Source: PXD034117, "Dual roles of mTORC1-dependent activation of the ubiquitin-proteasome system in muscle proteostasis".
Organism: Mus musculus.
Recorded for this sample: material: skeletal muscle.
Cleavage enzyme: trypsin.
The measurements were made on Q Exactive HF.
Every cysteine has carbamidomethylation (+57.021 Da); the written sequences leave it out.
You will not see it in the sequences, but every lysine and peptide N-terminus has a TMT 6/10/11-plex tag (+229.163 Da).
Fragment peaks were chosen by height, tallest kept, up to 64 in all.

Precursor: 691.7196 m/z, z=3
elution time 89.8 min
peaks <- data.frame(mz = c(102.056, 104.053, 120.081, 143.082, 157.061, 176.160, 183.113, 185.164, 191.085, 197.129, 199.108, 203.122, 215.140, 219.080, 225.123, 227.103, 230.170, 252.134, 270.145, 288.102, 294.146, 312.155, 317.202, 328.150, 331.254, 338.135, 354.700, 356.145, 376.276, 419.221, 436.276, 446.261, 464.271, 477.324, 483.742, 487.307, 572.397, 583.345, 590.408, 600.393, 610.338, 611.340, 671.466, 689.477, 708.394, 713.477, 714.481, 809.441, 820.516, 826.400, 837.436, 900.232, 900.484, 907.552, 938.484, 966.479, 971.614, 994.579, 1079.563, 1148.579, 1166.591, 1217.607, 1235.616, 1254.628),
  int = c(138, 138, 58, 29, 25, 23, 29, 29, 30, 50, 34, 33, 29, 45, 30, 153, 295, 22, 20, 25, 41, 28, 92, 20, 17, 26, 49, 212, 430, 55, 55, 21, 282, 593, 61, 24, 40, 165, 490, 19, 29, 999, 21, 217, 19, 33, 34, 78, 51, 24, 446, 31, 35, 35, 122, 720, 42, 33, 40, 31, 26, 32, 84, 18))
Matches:
* SFFPEEISSMVLTK - 99%
Formula: C90[13C]8H155N17[15N]2O27S | Monoisotopic mass: 2072.1270 Da | Precursor error: +4.8 ppm | Share of listed intensity explained: 88% | Cleavages seen: 13 of 13 | Precursor neutral mass: 2072.137 Da
Peak identities:
Imm-E	102.056
Imm-M	104.053
Imm-F	120.081
internal SM-CO	191.085
internal LT-H2O	197.129
internal PE-CO	199.108
internal LT	215.140
internal SM	219.080
internal PE	227.103
tag ion	230.170
b1+	317.202
internal PEE-H2O	338.135
internal PEE	356.145
y1+	376.276
a2+	436.276
b2-H2O+	446.261
b2+	464.271
y2+	477.324
y3-H2O+	572.397
a3+	583.345
y3+	590.408
b3+	611.340
y4-H2O+	671.466
y4+	689.477
b4+	708.394
a5+	809.441
y5+	820.516
b5+	837.436
y6+	907.552
a6+	938.484
b6+	966.479
y7+	994.579
b7+	1079.563
b8-H2O+	1148.579
b8+	1166.591
b9-H2O+	1235.616